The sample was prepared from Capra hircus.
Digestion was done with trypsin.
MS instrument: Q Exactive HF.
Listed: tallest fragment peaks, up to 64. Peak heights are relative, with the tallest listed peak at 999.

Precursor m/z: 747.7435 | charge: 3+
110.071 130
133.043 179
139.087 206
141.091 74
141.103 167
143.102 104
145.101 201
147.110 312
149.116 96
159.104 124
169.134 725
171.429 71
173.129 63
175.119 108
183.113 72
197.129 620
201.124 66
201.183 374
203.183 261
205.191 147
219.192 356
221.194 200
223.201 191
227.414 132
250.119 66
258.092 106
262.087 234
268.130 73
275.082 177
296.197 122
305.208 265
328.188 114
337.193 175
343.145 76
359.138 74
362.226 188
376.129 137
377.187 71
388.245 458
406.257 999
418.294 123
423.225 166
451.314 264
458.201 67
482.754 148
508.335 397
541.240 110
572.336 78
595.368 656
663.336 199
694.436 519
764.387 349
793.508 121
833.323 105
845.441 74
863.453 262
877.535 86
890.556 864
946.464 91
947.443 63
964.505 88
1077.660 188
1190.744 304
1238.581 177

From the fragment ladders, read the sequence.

A neutral mass of 2240.209 Da follows from the precursor at m/z 747.7435 with charge 3+.

For the y series, read from the C-terminus and start from water plus a proton (19.018):
y1 451.314: +432.296 = K(+304.21)
y2 508.335: +57.021 = G
y3 595.368: +87.033 = S
y4 694.436: +99.068 = V
y5 793.508: +99.072 = V
y6 890.556: +97.048 = P
Beyond the last y ion, up to the whole peptide (MH+): 1350.66 = an open gap

b ladder from the N-terminus, baseline proton = 1.007:
b1 406.257: +405.250 = T with the terminal +304.21
b3 663.336: +257.079 = possibly C(+57.02) + P (order not shown)
b4 764.387: +101.051 = T
b5 863.453: +99.066 = V
b6 964.505: +101.052 = T
b8 1238.581: +274.076 = possibly C(+57.02) + N (order not shown)

Given the precursor mass, the b ion at 1238.581 and the y ion at 890.556 break bonds that are 113.09 apart: L/I

These singly charged ions give only part of the sequence: (itraq8)-T[257.079]TVT[274.076]LPVVSGK(itraq8). L stands for leucine or isoleucine, which have the same mass.

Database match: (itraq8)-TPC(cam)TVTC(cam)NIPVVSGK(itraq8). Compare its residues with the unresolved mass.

PC(cam) accounts for the 257.079 gap (calc. 257.083).
C(cam)N accounts for the 274.076 gap (calc. 274.074).
Its calculated mass is 2240.212 Da, and the precursor gives 2240.209.

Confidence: confident
Assignments: 133.043 immonium C(cam); 296.197 internal-PVV; 359.138 internal-PC(cam)T; 376.129 internal-TC(cam)N; 388.245 y5-H2O++; 406.257 b1; 451.314 y1; 458.201 internal-PC(cam)TV; 508.335 y2; 595.368 y3; 663.336 b3; 694.436 y4; 764.387 b4; 793.508 y5; 845.441 b5-H2O; 863.453 b5; 890.556 y6; 964.505 b6; 1238.581 b8